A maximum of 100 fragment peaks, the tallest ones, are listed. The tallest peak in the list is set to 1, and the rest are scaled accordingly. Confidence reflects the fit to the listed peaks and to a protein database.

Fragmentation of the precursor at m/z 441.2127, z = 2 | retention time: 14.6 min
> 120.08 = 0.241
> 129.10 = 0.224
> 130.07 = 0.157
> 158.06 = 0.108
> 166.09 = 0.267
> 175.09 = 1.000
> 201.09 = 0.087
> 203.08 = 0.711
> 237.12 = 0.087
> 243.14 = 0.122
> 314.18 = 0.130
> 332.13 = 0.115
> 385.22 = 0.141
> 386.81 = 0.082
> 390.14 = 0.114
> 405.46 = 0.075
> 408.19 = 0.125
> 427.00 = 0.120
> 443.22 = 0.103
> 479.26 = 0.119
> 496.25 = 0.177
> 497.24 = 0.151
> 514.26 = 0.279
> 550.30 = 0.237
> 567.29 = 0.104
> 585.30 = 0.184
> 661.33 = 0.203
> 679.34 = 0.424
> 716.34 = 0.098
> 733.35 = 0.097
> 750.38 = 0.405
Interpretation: MAEANKAF
Match probability: 0.99
Could also be: none close
Calculated monoisotopic mass: 880.4113 Da | Error: -0.5 ppm | Explained intensity: 71% | Bond coverage: 6 of 7 | Observed mass: 880.411 Da | Specificity: one end was not made by the enzyme | Residues whose order the peaks leave open: N5-K6
Annotation: y1 166.09, y2 237.12, y4 479.26, y5 550.30, y6 679.34, y7 750.38, b2 203.08, b3 332.13, b7 716.34, y6-H2O 661.33, y7-NH3 733.35, a2 175.09, int(AE) 201.09, int(NK) 243.14, int(ANK) 314.18, int(ANKA) 385.22, int(EANK) 443.22, imm(F) 120.08

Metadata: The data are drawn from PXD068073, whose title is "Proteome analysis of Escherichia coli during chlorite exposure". Species of origin: Escherichia coli. Proteins were proteolysed with trypsin. Data acquired on Orbitrap Astral.